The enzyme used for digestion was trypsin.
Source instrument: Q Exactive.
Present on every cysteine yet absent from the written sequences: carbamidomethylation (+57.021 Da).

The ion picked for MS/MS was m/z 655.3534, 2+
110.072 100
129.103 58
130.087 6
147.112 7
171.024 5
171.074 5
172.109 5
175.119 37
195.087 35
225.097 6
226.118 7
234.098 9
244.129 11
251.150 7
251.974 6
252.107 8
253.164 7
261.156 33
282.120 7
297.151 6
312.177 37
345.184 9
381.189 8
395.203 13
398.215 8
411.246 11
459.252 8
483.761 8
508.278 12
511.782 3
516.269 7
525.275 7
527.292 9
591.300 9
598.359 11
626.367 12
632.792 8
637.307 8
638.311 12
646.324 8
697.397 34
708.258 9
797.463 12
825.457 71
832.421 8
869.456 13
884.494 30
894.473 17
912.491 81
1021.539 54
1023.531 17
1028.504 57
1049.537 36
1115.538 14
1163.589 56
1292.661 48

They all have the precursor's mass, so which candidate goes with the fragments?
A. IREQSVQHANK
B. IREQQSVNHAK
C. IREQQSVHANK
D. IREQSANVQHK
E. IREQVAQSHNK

E, peptide IREQVAQSHNK. Matching b and y ions: 6 for A, 3 for B, 6 for C, 3 for D and 11 for E.

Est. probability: 99%
Labelled peaks: 110.072 is imm H | 129.103 is y1-H2O | 130.087 is y1-NH3 | 147.112 is y1 | 225.097 is internal SH | 244.129 is y2-NH3 | 252.107 is internal HN | 253.164 is b2-NH3 | 261.156 is y2 | 381.189 is y3-NH3 | 398.215 is y3 | 516.269 is b9-H2O²⁺ | 525.275 is b9²⁺ | 527.292 is b4 | 626.367 is b5 | 697.397 is b6 | 797.463 is a7 | 825.457 is b7 | 884.494 is a8 | 894.473 is b8-H2O | 912.491 is b8 | 1049.537 is b9 | 1163.589 is b10